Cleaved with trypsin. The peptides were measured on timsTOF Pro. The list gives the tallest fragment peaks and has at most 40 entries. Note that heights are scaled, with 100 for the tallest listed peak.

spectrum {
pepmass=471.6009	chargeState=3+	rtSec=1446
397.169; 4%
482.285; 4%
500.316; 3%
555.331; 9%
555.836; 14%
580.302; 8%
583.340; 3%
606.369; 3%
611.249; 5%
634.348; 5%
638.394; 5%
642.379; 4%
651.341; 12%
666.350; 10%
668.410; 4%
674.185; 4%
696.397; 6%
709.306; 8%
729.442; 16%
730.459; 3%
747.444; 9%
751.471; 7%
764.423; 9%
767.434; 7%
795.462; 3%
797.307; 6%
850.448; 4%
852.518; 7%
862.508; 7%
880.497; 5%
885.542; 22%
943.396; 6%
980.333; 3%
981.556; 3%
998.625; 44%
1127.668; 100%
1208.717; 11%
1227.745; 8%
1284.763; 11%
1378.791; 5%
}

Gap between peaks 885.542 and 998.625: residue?
The two peaks differ by 113.083; this matches leucine or isoleucine (L/I), residue mass 113.084.

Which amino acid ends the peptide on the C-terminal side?
K, that is, lysine.

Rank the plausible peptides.
1) EGVEIRPSIAITK: firm, 99%

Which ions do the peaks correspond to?
y7 at 729.442, y8 at 885.542, y9 at 998.625, y10 at 1127.668, y12++ at 642.379, y10-H2O++ at 555.331, y11-H2O at 1208.717, b4-H2O at 397.169, b6-H2O at 666.350, int PSIAIT at 583.340

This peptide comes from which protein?
GTP cyclohydrolase II (PDIGIT_LOCUS6365, A0A9W4UE33), residues 219 to 231.